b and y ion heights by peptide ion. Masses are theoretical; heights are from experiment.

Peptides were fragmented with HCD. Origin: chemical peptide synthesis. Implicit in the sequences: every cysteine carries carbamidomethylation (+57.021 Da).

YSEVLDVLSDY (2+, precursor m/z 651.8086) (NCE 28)
182.081	100	y1
251.103	15	b2
297.108	60	y2
380.145	10	b3
384.140	32	y3
479.214	20	b4
497.224	24	y4
707.325	15	b6
806.393	35	b7
919.477	7	b8

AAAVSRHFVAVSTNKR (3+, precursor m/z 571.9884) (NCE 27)
175.119	17	y1
214.119	19	b3
259.656	1	y4++
303.172	10	y5++
303.214	2	y2
313.187	5	b4
347.193	24	b7++
352.706	9	y6++
388.225	8	y7++
417.257	4	y3
420.727	84	b8++
437.759	9	y8++
470.262	99	b9++
505.780	100	b10++
511.293	13	y9++
518.305	16	y4
555.314	29	b11++
556.320	8	b6
579.823	3	y10++
598.830	6	b12++
605.337	67	y5
657.873	5	y11++
693.379	30	b7
701.389	43	y12++
704.405	40	y6
706.376	3	b14++
750.923	37	y13++
770.423	3	b15++
775.442	81	y7
786.442	71	y14++
821.960	9	y15++
840.448	8	b8
874.510	22	y8
939.516	4	b9
1010.553	4	b10
1021.579	3	y9
1109.621	3	b11

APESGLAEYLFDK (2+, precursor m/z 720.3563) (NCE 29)
147.113	10	y1
169.097	39	b2
262.140	20	y2
298.140	28	b3
385.172	12	b4
409.208	22	y3
442.193	7	b5
499.763	1	y8++
522.292	11	y4
555.277	12	b6
571.790	1	y10++
626.314	4	b7
636.311	1	y11++
684.838	100	y12++
685.356	58	y5
755.357	3	b8
814.398	11	y6
885.435	24	y7
918.420	3	b9
998.519	7	y8
1031.504	3	b10
1055.541	17	y9
1142.573	32	y10
1178.573	1	b11
1271.615	21	y11
1293.600	1	b12
1368.668	1	y12

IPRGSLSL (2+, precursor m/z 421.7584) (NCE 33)
132.102	76	y1
219.134	54	y2
256.153	2	b5++
356.211	5	b7++
365.216	3	y7++
367.245	6	b3
424.267	2	b4
511.299	47	b5
624.383	62	b6
632.373	7	y6
711.415	65	b7
729.425	100	y7

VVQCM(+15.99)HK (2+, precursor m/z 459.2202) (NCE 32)
147.113	100	y1
199.144	45	b2
284.172	33	y2
360.152	9	y5++
409.686	42	y6++
431.207	18	y3
591.238	50	y4
719.296	68	y5
818.365	23	y6

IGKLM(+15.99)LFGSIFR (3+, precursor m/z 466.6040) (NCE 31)
171.113	2	b2
175.119	9	y1
280.167	2	b5++
299.208	7	b3
322.187	11	y2
336.709	2	b6++
412.292	2	b4
435.271	9	y3
493.760	1	y8++
522.303	18	y4
550.302	2	y9++
559.327	18	b5
579.325	100	y5
614.350	4	y10++
642.860	38	y11++
672.411	12	b6
726.393	38	y6
819.480	1	b7
839.477	19	y7
963.533	1	b9
986.513	9	y8
1099.597	7	y9

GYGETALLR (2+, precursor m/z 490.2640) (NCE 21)
175.119	7	y1
221.092	38	b2
278.114	12	b3
288.203	9	y2
380.222	3	y7++
401.287	7	y3
407.156	10	b4
461.753	10	y8++
472.324	14	y4
508.204	4	b5
573.372	36	y5
702.414	11	y6
759.436	100	y7